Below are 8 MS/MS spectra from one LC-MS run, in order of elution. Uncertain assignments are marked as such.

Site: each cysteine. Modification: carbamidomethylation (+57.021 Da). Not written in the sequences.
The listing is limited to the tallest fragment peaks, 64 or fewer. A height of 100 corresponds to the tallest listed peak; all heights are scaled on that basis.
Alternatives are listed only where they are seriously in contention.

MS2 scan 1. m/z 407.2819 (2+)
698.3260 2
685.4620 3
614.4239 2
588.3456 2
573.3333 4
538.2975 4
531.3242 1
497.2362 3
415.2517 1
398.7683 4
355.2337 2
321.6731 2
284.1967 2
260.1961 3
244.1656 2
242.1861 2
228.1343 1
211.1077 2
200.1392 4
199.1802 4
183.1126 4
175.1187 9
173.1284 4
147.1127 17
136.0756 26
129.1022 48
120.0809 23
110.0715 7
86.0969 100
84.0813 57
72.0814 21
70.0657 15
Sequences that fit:
* KAVLAALK, 35%
* KALLQLK, 25%
* anything else, 40%
The evidence is split between these peptides.
Peak annotations under the best match: Imm-V = 72.0814, Imm-K-NH3 = 84.0813, Imm-L/I = 86.0969, y1-H2O = 129.1022, y1 = 147.1127, b2-NH3 = 183.1126, b2 = 200.1392, y2-H2O = 242.1861, y2 = 260.1961, internal-AVL = 284.1967, internal-AVLA = 355.2337, p-NH3^2 = 398.7683, y6 = 614.4239, y7 = 685.4620

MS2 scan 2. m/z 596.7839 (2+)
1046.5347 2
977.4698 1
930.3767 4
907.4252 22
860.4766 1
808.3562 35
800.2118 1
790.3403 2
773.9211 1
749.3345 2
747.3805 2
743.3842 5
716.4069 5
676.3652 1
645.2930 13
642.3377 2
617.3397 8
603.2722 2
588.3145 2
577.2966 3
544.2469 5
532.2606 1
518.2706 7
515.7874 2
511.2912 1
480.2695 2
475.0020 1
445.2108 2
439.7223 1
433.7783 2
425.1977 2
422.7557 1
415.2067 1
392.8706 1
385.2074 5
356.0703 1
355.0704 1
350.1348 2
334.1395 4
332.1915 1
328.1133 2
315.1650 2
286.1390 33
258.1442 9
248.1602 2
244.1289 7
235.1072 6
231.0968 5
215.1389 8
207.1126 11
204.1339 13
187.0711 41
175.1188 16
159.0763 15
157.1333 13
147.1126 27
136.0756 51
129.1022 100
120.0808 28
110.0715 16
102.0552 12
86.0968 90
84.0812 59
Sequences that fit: no peptide assigned

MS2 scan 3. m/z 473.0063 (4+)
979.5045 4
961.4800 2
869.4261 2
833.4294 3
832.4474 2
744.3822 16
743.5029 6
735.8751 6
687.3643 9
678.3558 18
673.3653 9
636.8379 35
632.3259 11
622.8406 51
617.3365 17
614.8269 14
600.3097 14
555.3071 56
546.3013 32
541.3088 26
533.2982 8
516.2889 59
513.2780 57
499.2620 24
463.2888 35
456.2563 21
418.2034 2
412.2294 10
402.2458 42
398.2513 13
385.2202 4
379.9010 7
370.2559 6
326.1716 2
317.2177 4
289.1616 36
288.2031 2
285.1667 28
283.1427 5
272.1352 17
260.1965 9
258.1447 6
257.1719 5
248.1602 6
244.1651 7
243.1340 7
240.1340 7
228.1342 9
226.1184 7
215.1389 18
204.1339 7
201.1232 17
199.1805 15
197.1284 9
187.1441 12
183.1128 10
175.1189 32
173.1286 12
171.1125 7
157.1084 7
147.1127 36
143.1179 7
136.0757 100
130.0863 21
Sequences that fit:
* RQLDIERPTYTNLNR, 99%
Peak annotations: Imm-Y = 136.0757, y1-H2O = 157.1084, y1 = 175.1189, internal-IE-CO = 215.1389, internal-NL = 228.1342, internal-IE = 243.1340, a2 = 257.1719, y2-NH3 = 272.1352, b2 = 285.1667, y2 = 289.1616, a3 = 370.2559, y3-NH3 = 385.2202, b3 = 398.2513, y3 = 402.2458, b7^2 = 456.2563, y4-NH3 = 499.2620, b4 = 513.2780, y4 = 516.2889, b9-H2O^2 = 546.3013, b9^2 = 555.3071, y5-NH3 = 600.3097, y5 = 617.3365, y10^2 = 632.3259, b10^2 = 636.8379, b11-H2O^2 = 678.3558, b11^2 = 687.3643, b12-NH3^2 = 735.8751, b12^2 = 744.3822, y8-NH3 = 961.4800

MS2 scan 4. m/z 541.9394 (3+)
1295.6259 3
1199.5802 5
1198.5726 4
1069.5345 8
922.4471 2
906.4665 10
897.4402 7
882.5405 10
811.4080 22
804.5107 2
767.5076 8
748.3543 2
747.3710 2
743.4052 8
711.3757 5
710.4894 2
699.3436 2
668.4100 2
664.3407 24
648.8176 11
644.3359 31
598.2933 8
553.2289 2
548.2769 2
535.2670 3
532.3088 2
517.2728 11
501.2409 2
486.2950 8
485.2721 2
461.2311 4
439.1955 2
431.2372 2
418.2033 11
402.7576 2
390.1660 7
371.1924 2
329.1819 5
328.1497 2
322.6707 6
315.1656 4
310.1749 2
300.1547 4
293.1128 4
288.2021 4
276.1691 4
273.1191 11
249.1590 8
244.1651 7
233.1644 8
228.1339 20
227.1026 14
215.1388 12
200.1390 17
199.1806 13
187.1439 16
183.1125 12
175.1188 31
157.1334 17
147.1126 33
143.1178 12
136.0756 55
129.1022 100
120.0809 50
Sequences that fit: unidentified

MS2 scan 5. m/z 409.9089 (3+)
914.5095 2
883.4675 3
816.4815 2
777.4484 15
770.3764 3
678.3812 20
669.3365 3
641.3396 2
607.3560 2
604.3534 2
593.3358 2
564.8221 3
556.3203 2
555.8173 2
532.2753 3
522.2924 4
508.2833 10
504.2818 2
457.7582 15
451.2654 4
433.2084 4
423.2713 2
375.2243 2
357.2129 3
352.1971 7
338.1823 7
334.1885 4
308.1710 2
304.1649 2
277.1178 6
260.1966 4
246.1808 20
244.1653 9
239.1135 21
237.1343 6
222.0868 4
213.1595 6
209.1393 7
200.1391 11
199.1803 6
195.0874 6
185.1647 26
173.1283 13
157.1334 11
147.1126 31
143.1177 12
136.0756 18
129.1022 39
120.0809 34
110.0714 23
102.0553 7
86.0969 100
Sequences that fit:
* VLTHIGGQKFK, 60%
* anything else, 40%
Peak annotations: Imm-L/I = 86.0969, Imm-H = 110.0714, Imm-F = 120.0809, y1-H2O = 129.1022, y1 = 147.1126, a2 = 185.1647, b2 = 213.1595, internal-TH = 239.1135, internal-HIG = 308.1710, internal-LTH = 352.1971, b4 = 451.2654, y8^2 = 457.7582, y9^2 = 508.2833, y10-H2O^2 = 555.8173, y10-NH3^2 = 556.3203, y10^2 = 564.8221, y5 = 607.3560, b7 = 678.3812, y7 = 777.4484, y8 = 914.5095

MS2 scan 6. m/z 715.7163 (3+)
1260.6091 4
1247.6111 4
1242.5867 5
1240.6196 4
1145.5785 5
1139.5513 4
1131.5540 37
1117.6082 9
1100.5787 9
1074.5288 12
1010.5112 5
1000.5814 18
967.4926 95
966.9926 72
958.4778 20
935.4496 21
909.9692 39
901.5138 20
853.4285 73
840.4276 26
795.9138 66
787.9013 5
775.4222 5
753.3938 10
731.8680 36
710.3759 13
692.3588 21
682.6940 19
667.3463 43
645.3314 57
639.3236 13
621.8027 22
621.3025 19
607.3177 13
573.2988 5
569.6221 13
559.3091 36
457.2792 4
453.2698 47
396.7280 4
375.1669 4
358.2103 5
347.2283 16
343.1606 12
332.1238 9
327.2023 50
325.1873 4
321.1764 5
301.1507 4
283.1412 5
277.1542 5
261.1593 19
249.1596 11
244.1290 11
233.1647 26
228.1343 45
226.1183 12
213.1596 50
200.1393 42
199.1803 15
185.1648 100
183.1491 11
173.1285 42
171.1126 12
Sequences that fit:
* VINLDKESEPDIYNAIRR, 99%
Peak annotations: a2 = 185.1648, internal-IN-CO = 200.1393, b2 = 213.1596, internal-IN = 228.1343, internal-DK = 244.1290, internal-IY-CO = 249.1596, internal-IY = 277.1542, b3 = 327.2023, internal-NLD = 343.1606, y6^2 = 396.7280, y7^2 = 453.2698, y9^2 = 559.3091, y11^2 = 667.3463, y17^3 = 682.6940, y12^2 = 731.8680, y6-NH3 = 775.4222, y13^2 = 795.9138, y14^2 = 853.4285, y15^2 = 909.9692, y16-NH3^2 = 958.4778, y16^2 = 966.9926, y16^2 isotope = 967.4926, b9-H2O = 1010.5112, y9-NH3 = 1100.5787, y9 = 1117.6082

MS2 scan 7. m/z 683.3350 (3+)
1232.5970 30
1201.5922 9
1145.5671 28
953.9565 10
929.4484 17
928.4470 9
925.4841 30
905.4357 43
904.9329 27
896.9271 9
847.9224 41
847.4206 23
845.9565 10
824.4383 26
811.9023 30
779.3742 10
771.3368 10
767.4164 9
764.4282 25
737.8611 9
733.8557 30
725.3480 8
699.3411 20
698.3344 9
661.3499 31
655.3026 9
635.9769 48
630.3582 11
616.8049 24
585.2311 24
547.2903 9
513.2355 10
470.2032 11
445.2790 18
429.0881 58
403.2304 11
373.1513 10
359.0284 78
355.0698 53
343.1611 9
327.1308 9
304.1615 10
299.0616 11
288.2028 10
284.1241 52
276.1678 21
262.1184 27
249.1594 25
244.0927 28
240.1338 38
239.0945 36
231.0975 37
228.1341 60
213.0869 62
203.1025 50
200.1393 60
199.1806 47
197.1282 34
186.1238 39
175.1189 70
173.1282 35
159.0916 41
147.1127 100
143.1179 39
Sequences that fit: not identified

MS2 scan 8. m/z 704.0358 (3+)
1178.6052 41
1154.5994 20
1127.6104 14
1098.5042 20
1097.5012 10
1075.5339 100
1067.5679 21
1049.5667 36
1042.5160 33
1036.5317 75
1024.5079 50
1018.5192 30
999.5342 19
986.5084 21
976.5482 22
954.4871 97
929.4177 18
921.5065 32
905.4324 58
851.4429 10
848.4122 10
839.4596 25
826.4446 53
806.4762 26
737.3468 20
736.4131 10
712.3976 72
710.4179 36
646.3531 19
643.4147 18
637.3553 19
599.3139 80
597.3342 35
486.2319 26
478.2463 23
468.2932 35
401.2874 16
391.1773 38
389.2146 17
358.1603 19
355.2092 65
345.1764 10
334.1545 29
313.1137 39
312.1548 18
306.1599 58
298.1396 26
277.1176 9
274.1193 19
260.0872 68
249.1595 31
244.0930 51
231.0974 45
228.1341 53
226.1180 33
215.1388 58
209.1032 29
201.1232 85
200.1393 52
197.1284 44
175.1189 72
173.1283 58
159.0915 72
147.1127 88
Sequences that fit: no reliable match

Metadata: Proteins were cut into peptides with trypsin. MS used: Q Exactive HF.